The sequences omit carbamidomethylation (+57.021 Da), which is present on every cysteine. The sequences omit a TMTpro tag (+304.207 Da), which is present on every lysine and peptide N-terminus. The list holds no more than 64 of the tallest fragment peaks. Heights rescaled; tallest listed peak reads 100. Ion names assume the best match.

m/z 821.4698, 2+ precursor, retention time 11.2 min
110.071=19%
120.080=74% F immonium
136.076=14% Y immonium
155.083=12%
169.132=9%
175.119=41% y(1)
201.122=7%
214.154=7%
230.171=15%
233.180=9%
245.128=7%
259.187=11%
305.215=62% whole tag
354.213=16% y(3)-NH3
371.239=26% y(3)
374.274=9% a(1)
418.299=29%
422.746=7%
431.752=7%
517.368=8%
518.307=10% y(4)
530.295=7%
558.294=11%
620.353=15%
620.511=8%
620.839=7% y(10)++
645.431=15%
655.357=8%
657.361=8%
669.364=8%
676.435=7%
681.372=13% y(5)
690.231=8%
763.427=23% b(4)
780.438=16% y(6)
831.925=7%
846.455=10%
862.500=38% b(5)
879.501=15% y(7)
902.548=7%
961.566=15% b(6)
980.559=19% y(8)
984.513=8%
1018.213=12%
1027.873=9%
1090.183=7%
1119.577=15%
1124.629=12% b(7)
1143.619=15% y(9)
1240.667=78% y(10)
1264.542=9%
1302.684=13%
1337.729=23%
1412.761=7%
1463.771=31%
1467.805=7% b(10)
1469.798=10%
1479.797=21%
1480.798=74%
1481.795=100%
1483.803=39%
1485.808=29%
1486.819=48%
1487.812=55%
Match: PPYTVVYFPVR
Assignment confidence: secure
Molecular formula: C75[13C]7H121N15[15N]2O18; Calculated monoisotopic mass: 1640.9251 Da; Precursor mass error: -0.0 ppm; Backbone bonds with an ion: 9 of 10; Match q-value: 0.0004; Protein match: Glutathione S-transferase P (GSTP1, P09211); Taxon: Homo sapiens; Neutral mass: 1640.925 Da; Order taken from the database: P9-V10

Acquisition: Sampled organism(s): Homo sapiens. Digested with trypsin. Measured on Orbitrap Astral (HCD).